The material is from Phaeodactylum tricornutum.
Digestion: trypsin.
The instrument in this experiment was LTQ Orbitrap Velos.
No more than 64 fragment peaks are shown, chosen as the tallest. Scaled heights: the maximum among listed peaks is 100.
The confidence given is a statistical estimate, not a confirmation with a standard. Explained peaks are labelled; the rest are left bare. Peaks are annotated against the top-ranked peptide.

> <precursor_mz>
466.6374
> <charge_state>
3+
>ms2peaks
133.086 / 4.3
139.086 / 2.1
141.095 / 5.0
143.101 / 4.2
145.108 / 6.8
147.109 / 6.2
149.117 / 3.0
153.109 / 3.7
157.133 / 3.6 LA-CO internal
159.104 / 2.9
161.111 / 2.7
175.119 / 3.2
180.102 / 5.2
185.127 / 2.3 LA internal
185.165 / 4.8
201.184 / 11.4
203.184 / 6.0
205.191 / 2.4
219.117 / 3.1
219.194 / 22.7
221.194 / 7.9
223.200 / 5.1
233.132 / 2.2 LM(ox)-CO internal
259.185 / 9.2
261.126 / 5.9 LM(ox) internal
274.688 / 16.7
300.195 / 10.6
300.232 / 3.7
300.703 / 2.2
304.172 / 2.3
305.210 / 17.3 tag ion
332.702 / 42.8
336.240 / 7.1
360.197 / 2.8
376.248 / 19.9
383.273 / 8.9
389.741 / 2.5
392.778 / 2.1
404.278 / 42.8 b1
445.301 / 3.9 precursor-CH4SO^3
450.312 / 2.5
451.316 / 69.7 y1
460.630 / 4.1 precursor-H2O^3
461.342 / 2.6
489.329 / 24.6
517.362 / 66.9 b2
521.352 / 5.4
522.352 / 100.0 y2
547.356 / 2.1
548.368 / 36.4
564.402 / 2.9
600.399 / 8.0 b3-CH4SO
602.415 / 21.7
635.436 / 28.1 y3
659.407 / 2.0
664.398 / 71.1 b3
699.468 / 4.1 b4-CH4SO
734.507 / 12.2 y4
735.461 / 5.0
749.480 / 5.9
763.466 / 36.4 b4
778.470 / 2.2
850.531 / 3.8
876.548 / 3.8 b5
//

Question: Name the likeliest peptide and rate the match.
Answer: (itraq8)-VLM(ox)VLAK(itraq8) - 99%

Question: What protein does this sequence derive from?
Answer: Bifunctional aspartokinase (PHATRDRAFT_22113, B7G5P2), residues 737 to 743.

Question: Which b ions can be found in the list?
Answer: b1, b2, b3, b4 and b5.

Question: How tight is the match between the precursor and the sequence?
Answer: The calculated m/z is 466.6385, so the error is -2.4 ppm.

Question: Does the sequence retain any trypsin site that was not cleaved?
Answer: No missed sites.